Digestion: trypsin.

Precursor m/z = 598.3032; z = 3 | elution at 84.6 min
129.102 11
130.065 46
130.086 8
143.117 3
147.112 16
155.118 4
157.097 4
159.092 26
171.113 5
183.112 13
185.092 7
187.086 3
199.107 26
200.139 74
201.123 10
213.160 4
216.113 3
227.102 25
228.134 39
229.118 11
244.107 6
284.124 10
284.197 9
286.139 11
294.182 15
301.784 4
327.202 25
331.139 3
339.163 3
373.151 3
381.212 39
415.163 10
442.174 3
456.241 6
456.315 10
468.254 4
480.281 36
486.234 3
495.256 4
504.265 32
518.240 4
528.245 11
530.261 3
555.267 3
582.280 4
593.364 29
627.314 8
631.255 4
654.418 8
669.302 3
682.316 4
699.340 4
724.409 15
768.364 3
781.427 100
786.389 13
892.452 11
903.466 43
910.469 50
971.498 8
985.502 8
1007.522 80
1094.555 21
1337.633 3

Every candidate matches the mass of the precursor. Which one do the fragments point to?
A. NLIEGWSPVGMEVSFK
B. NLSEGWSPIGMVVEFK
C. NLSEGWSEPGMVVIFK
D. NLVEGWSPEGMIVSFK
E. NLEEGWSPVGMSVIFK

NLVEGWSPEGMIVSFK, listed as D.

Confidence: 0.99
Fragment assignments: 781.427 y7 | 1007.522 y9 | 200.139 a2 | 910.469 y8 | 381.212 y3 | 228.134 b2 | 480.281 y4 | 504.265 y9²⁺ | 593.364 y5 | 199.107 int. PE-CO | 159.092 immonium W | 227.102 int. PE | 327.202 b3 | 1094.555 y10 | 147.112 y1 | 724.409 y6 | 294.182 y2 | 229.118 int. VE | 286.139 int. VEG | 129.102 y1-H2O | 892.452 y8-H2O | 528.245 int. PEGMI | 284.124 int. PEG | 415.163 int. PEGM | 201.123 int. VE-CO | 627.314 int. PEGMIV | 130.086 y1-NH3 | 185.092 int. SP | 456.241 b4 | 244.107 int. GW | 157.097 int. SP-CO | 495.256 b5-H2O | 699.340 b6 | 682.316 b6-NH3 | 213.160 int. LV | 768.364 b7-H2O | 373.151 int. EGW | 216.113 int. GW-CO | 331.139 int. GWS